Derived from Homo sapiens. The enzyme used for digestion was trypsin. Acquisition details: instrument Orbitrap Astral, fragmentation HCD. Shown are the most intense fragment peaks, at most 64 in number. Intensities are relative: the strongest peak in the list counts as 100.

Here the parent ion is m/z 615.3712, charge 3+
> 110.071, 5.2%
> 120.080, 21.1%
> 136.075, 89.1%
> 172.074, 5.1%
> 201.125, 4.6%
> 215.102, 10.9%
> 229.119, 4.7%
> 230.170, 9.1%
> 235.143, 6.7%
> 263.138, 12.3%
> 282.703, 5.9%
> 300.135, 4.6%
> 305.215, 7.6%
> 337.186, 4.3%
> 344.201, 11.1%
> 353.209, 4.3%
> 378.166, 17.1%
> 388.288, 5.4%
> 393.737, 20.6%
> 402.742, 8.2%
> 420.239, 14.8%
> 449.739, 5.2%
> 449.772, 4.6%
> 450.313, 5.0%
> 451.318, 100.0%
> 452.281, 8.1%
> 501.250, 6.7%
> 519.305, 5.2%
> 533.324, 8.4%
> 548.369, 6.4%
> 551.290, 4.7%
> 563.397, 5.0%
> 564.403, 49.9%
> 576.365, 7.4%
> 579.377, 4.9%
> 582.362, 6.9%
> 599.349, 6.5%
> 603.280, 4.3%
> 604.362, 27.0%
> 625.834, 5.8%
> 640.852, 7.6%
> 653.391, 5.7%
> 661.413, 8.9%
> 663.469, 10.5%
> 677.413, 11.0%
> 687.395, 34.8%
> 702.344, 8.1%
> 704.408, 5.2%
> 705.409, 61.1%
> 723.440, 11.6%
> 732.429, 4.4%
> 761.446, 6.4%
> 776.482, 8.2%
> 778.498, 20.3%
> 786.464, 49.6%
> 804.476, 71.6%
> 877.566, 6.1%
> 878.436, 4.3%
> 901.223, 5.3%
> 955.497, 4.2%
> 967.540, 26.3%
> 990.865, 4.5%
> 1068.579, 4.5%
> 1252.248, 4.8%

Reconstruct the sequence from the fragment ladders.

Precursor record: m/z 615.3712 | charge 3+ | neutral mass 1843.092 Da.

The y ions, taken from the C-terminus, build up from water plus a proton (19.018):
y1 451.318: +432.300 = K(+304.21)
y2 564.403: +113.085 = L/I
y3 663.469: +99.066 = V
y4 778.498: +115.029 = D
y5 877.566: +99.068 = V
Whole peptide (MH+) minus the last y ion: 966.53 = a stretch of undetermined residues

We read the b series from the N-terminus, starting from a proton (1.007):
b1 420.239: +419.232 = D with the terminal +304.21
b2 533.324: +113.085 = L/I
b3 604.362: +71.038 = A
b4 705.409: +101.047 = T
b5 804.476: +99.067 = V
b6 967.540: +163.064 = Y

The match is [+304.2071]-DLATVYVDVLK[+304.2071] (calculated mass 1843.095 Da). The mass differences alone cannot distinguish L from I.

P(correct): 0.99
Marked peaks: 451.318 [y1 +K[+304.2071]]; 564.403 [y2 +L]; 282.703 [y2 2+]; 663.469 [y3 +V]; 778.498 [y4 +D]; 877.566 [y5 +V]; 420.239 [b1 +[+304.2071]-D]; 533.324 [b2 +L]; 604.362 [b3 +A]; 705.409 [b4 +T]; 804.476 [b5 +V]; 967.540 [b6 +Y]; 687.395 [b4-H2O]; 786.464 [b5-H2O]; 576.365 [a3]; 677.413 [a4]; 776.482 [a5]; 201.125 [internal-TV]; 215.102 [internal-VD]; 235.143 [internal-VY-CO]; 263.138 [internal-VY]; 378.166 [internal-YVD]; 136.075 [imm. Y]; 305.215 [intact tag]